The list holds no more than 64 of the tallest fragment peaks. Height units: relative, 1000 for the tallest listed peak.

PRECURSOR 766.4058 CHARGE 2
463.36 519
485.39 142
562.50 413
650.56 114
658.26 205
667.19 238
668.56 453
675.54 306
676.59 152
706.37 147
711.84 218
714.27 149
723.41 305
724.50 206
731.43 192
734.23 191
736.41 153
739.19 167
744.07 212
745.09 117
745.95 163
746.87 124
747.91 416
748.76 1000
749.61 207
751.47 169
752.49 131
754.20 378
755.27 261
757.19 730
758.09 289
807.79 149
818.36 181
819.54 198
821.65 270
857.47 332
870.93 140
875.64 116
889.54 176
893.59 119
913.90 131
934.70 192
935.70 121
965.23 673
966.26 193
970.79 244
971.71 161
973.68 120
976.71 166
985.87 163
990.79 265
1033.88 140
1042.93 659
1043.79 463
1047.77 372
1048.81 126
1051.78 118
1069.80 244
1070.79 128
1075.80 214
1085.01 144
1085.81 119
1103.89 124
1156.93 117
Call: AQQTLDSLLVSNSR
Reliability: confident, 99%
Alternatives: -
Modifications: none
Chemical formula: C63H110N20O24
Precursor error: -2.0 ppm
Bond coverage: 8 of 13
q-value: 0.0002
Precursor neutral mass: 1530.797 Da
Stretches of unproven order: A1-Q2, Q3-T4, S7-L8, N12-R14
Interpreted peaks:
463.36 519 "y4"
485.39 142 "?"
562.50 413 "y5"
650.56 114 "?"
658.26 205 "?"
667.19 238 "y12^2"
668.56 453 "?"
675.54 306 "y6"
676.59 152 "y6+i"
706.37 147 "?"
711.84 218 "?"
714.27 149 "?"
723.41 305 "?"
724.50 206 "?"
731.43 192 "?"
734.23 191 "?"
736.41 153 "?"
739.19 167 "?"
744.07 212 "?"
745.09 117 "?"
745.95 163 "?"
746.87 124 "?"
747.91 416 "?"
748.76 1000 "?"
749.61 207 "?"
751.47 169 "?"
752.49 131 "?"
754.20 378 "?"
755.27 261 "?"
757.19 730 "precursor-H2O^2"
758.09 289 "?"
807.79 149 "?"
818.36 181 "?"
819.54 198 "?"
821.65 270 "?"
857.47 332 "b8"
870.93 140 "?"
875.64 116 "y8"
889.54 176 "?"
893.59 119 "?"
913.90 131 "?"
934.70 192 "?"
935.70 121 "?"
965.23 673 "?"
966.26 193 "?"
970.79 244 "b9"
971.71 161 "b9+i"
973.68 120 "y9-NH3"
976.71 166 "?"
985.87 163 "?"
990.79 265 "y9"
1033.88 140 "?"
1042.93 659 "?"
1043.79 463 "?"
1047.77 372 "?"
1048.81 126 "?"
1051.78 118 "b10-H2O"
1069.80 244 "b10"
1070.79 128 "b10+i"
1075.80 214 "?"
1085.01 144 "?"
1085.81 119 "?"
1103.89 124 "y10"
1156.93 117 "b11"

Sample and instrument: The sample derives from Selaginella moellendorffii. Sample details: run type: fraction series; material: green tissue; extract: native protein extract, size exclusion chromatography; fraction: SEC fraction 05. Digestion was done with trypsin. Data were collected on Orbitrap Fusion Lumos. MS2 resolution: low (0.5 m/z tolerance).